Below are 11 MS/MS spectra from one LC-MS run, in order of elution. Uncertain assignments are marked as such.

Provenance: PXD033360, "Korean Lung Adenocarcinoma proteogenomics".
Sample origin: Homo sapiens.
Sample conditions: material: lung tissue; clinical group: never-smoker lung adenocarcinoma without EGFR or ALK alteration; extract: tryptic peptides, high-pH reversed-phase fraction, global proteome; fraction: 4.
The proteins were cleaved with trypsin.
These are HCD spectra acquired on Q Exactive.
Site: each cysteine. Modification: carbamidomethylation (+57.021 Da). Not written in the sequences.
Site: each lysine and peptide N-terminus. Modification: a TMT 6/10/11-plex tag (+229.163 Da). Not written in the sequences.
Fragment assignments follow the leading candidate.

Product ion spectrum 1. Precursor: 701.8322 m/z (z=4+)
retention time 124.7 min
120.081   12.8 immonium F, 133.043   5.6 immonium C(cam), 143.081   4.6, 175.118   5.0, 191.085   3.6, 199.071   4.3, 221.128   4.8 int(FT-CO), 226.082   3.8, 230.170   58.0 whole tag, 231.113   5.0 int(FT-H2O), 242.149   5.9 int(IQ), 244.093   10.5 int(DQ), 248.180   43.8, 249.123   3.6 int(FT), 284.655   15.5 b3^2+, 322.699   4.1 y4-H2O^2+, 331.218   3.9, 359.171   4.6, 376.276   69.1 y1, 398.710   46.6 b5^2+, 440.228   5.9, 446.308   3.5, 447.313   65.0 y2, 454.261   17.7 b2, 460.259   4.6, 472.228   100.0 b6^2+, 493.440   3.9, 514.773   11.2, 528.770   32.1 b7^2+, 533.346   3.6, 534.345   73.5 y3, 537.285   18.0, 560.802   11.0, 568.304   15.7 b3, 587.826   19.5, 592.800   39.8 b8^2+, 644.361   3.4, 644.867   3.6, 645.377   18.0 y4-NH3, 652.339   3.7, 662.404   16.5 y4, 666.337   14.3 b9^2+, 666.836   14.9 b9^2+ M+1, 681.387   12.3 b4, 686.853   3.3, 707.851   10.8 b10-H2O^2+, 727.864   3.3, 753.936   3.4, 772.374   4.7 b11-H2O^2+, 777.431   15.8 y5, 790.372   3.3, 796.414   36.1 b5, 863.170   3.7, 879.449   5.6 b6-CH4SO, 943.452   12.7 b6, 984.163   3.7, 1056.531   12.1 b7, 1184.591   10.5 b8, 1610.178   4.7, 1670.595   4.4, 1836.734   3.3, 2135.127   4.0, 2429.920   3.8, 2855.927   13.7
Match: SHNLDM[Oxidation]IQFTESCSMDQSAK picked at isotope +1
Conf.: 99%
Other candidates: none
Elemental formula: C110[13C]8H189N29[15N]2O41S3 | Explained intensity: 78% | Protein's organism: Homo sapiens

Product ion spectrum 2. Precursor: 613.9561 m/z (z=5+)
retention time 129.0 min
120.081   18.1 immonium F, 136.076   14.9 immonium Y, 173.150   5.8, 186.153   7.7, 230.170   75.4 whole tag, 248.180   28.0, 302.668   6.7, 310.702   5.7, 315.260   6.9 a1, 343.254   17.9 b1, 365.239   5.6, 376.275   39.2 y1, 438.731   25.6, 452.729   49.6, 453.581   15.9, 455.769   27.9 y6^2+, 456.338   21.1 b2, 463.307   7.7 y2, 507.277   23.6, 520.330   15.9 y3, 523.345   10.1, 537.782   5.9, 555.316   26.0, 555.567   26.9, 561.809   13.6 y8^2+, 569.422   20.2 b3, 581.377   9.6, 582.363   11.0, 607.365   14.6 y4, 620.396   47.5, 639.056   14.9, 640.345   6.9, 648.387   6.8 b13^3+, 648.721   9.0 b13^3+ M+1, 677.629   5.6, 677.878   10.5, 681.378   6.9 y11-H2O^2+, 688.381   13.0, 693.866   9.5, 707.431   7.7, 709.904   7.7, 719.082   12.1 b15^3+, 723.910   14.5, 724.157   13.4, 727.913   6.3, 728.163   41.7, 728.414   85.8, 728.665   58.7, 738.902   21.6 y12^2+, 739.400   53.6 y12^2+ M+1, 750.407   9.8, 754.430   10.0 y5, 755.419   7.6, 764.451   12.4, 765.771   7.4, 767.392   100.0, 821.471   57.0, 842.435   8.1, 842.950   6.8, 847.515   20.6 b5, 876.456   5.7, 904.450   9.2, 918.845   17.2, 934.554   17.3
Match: LLIYDNNKRPSGIPDRFSGSK picked at isotope +1
Conf.: 95%
Other candidates: none
Elemental formula: C129[13C]12H229N34[15N]3O38 | Explained intensity: 33% | Protein's organism: Homo sapiens

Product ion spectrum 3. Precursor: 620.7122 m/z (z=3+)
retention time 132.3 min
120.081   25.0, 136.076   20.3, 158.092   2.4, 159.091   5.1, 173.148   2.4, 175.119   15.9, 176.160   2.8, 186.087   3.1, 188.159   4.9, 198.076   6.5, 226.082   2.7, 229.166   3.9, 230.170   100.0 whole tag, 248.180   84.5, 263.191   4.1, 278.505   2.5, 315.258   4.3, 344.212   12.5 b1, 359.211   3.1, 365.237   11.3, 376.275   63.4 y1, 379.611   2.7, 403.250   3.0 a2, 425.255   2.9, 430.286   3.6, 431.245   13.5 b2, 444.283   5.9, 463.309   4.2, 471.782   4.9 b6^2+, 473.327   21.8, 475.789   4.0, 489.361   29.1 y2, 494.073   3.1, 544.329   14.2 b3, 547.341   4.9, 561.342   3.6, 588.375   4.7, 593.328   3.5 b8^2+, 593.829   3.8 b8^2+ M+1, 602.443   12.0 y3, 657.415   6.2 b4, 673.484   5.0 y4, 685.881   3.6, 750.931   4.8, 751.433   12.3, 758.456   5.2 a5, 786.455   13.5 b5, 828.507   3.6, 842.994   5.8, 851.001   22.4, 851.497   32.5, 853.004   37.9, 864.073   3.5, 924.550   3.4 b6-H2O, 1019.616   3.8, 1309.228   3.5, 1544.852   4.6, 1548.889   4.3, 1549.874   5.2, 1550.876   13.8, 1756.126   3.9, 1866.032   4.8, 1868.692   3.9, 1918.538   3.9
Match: NSLLERENALLK picked at isotope +2
Conf.: 99%
Other candidates: none
Elemental formula: C76[13C]8H146N20[15N]2O24 | Explained intensity: 40% | Protein's organism: Homo sapiens

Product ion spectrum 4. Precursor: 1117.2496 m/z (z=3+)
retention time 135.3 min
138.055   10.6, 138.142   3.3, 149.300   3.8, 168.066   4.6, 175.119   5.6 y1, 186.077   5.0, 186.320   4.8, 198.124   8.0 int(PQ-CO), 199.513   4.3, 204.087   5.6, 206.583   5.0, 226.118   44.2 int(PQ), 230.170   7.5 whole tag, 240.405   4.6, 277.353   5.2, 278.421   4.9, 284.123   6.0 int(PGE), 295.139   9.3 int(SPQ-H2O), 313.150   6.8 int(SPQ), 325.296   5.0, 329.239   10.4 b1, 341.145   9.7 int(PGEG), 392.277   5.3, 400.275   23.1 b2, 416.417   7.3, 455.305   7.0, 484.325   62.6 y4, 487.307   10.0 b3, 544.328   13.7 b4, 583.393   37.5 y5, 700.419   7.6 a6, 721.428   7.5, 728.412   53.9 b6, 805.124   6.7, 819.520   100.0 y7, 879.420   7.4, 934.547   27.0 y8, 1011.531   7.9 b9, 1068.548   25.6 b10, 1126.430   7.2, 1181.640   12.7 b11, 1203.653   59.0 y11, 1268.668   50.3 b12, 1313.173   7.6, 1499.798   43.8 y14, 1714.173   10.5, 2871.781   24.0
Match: VASGPSPGEGISPQSAQAPQAPGDN[Deamidated]HVVPVLR
Conf.: 99%
Other candidates: none
Elemental formula: C142[13C]4H234N41[15N]O48 | Explained intensity: 80% | Protein's organism: Homo sapiens

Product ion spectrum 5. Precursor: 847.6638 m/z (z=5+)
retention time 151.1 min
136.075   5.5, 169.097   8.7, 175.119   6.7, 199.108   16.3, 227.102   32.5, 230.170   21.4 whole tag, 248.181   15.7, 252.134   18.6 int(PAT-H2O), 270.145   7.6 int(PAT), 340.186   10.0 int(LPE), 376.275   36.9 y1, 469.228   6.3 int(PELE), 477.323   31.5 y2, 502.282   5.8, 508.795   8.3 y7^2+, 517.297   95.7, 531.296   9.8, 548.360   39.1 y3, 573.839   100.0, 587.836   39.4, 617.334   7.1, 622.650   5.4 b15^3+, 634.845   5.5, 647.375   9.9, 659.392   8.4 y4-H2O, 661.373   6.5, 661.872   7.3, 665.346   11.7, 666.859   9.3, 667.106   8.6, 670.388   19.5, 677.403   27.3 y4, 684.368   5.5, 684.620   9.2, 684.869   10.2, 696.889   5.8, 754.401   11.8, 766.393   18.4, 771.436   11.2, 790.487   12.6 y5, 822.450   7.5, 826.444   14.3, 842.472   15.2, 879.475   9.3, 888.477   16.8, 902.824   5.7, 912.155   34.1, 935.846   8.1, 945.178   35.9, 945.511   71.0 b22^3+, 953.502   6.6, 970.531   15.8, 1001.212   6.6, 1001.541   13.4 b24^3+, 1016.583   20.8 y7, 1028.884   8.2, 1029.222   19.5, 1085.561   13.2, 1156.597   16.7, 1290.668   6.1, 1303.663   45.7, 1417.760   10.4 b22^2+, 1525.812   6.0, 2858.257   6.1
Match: GTQGAEEVLRAHEEQ[Deamidated]LKEAQAVPATLPELEATK picked at isotope +2
Conf.: 30%
Other candidates: GTQGAEEVLRAHEEQLKEAQ[Deamidated]AVPATLPELEATK picked at isotope +2, 30%; GTQ[Deamidated]GAEEVLRAHEEQLKEAQAVPATLPELEATK picked at isotope +2, 25%
Protein's organism: Homo sapiens

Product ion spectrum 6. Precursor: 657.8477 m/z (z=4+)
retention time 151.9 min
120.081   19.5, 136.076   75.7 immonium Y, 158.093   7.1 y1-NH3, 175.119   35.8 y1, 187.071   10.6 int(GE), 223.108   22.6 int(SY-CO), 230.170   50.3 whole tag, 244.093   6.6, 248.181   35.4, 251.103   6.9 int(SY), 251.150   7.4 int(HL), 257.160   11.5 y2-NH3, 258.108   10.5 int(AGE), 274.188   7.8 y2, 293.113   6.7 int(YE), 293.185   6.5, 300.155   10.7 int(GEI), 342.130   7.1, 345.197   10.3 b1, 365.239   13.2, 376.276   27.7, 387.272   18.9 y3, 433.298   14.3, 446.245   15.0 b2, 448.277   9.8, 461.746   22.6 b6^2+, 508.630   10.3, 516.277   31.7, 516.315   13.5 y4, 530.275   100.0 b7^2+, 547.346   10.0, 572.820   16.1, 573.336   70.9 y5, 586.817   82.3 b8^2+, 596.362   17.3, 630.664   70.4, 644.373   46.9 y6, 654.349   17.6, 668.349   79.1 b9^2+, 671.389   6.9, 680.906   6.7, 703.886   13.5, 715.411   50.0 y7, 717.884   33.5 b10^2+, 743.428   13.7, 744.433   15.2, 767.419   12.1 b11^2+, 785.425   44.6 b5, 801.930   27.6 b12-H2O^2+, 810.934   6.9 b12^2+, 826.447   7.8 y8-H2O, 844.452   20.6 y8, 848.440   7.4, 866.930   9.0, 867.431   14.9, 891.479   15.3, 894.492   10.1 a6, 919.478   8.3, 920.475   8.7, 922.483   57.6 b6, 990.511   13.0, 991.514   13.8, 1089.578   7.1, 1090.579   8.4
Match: DTPLEHHLYVVSYEAAGEIVR picked at isotope +1
Conf.: 99%
Other candidates: none
Elemental formula: C116[13C]4H184N29[15N]O36 | Explained intensity: 68% | Protein's organism: Homo sapiens

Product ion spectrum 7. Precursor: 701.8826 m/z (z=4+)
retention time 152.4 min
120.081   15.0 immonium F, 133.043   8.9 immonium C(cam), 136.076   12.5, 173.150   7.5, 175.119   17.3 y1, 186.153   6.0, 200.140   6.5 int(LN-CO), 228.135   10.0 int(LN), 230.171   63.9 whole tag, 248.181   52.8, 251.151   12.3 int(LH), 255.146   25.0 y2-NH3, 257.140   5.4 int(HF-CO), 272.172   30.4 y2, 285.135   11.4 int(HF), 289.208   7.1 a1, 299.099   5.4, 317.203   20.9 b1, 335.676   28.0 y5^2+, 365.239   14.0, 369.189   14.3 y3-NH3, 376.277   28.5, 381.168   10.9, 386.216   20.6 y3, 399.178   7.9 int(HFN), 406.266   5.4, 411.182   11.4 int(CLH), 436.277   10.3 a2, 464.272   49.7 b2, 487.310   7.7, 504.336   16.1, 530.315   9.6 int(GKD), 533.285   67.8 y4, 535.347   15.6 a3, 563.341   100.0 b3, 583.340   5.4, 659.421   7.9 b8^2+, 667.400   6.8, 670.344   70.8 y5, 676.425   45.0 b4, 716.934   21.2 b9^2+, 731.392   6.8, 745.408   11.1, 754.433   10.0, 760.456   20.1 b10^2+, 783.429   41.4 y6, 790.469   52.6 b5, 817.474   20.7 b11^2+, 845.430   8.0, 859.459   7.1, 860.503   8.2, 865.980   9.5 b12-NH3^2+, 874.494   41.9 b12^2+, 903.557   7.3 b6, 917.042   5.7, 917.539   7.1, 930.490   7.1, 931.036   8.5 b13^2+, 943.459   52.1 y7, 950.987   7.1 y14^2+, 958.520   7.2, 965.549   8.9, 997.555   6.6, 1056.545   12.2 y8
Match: SFVLNLGKDSNNLCLHFNPR picked at isotope +1
Conf.: 99%
Other candidates: none
Elemental formula: C119[13C]8H201N33[15N]2O34S | Explained intensity: 78% | Protein's organism: Homo sapiens

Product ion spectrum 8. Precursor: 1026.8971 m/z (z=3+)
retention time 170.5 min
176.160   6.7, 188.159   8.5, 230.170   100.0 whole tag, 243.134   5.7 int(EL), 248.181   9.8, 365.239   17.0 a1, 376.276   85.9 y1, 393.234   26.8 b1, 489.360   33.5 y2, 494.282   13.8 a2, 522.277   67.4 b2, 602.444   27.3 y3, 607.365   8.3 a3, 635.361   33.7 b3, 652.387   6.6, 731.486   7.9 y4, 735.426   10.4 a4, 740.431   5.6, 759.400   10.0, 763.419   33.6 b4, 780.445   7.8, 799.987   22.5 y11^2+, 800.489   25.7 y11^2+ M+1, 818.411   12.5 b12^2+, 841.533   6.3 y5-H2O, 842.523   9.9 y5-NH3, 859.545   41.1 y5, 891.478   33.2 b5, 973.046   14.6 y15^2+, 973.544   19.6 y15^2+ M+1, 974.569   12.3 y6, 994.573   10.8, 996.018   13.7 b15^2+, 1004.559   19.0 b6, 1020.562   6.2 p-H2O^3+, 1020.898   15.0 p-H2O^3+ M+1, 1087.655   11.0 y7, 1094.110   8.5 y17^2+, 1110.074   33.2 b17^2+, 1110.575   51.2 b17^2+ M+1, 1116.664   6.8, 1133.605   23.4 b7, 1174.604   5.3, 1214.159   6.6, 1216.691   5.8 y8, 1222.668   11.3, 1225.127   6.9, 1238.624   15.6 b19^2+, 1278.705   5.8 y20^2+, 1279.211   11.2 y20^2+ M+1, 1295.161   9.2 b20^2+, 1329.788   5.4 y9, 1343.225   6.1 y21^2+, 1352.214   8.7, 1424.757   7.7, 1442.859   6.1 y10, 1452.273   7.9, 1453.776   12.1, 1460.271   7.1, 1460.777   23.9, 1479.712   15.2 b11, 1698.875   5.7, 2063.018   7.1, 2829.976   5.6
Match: YELQQLEGSSDRILELDQELIK picked at isotope +1
Conf.: 99%
Other candidates: none
Elemental formula: C130[13C]8H227N31[15N]2O45 | Explained intensity: 83% | Protein's organism: Homo sapiens

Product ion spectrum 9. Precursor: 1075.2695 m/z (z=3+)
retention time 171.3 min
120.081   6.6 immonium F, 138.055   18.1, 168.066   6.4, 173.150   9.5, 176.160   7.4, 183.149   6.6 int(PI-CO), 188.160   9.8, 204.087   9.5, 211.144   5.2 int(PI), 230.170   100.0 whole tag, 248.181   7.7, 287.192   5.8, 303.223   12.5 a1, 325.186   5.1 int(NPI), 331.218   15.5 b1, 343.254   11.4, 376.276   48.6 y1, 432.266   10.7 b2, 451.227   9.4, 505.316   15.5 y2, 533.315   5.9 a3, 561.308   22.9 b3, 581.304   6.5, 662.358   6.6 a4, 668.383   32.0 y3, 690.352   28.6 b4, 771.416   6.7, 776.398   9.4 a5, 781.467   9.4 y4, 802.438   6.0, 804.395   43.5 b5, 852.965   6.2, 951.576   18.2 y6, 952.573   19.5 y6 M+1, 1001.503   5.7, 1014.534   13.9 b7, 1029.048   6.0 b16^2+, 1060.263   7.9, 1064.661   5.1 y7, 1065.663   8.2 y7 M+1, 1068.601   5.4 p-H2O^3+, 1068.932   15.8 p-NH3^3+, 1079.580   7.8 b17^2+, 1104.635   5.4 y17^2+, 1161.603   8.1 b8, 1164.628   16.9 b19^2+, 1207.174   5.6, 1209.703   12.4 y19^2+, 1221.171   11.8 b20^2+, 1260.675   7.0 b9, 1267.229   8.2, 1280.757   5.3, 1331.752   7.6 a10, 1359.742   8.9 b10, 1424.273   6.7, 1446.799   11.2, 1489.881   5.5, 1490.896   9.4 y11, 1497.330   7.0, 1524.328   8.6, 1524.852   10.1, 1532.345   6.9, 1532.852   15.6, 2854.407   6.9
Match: TTEENPIFVVSREPLN[Deamidated]TIGLIYEK picked at isotope +2
Conf.: 90%
Other candidates: none
Elemental formula: C141[13C]8H239N31[15N]2O45 | Explained intensity: 71% | Protein's organism: Homo sapiens

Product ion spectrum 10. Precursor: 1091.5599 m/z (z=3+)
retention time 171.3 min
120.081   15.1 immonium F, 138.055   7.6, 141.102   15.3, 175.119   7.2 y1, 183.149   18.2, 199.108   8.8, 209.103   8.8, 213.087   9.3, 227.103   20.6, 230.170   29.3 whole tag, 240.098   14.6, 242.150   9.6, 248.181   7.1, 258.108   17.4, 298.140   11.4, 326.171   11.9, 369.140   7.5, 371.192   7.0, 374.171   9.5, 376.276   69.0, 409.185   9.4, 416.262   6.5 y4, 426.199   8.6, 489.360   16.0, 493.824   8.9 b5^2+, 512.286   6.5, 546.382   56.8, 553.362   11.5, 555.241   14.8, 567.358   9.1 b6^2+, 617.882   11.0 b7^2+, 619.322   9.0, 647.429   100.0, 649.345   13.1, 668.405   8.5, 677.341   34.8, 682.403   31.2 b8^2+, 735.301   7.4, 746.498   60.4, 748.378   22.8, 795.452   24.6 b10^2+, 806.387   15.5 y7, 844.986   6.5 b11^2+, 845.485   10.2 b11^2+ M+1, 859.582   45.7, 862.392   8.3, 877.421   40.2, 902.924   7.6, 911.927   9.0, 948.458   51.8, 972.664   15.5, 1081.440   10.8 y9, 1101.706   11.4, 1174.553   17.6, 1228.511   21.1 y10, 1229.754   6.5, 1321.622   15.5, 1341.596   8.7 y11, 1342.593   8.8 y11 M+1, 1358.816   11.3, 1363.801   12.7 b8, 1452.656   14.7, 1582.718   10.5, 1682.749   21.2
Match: KLQTGFTEPEVLQIFCDTCEAVAR picked at isotope +2
Conf.: 55%
Other candidates: KLQTGFTEPEVLQ[Deamidated]IFCDTCEAVAR picked at isotope +1, 30%
Protein's organism: Homo sapiens

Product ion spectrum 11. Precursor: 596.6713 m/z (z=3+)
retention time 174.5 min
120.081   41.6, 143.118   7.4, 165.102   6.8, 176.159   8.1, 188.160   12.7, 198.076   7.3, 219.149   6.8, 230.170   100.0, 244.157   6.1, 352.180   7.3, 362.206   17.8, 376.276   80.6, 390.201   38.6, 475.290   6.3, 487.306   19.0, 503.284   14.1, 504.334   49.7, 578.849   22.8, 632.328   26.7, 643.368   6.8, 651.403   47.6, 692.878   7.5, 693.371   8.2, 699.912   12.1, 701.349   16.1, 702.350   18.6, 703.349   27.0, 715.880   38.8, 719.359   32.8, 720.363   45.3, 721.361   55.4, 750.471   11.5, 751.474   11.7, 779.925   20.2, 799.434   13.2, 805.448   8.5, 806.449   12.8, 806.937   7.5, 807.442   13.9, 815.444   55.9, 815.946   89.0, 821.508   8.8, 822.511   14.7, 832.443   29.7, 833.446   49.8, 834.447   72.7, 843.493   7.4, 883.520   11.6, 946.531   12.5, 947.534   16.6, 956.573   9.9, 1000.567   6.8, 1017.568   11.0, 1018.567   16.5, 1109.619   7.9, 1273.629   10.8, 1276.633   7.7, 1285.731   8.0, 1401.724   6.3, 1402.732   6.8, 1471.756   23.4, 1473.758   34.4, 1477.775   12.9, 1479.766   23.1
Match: none found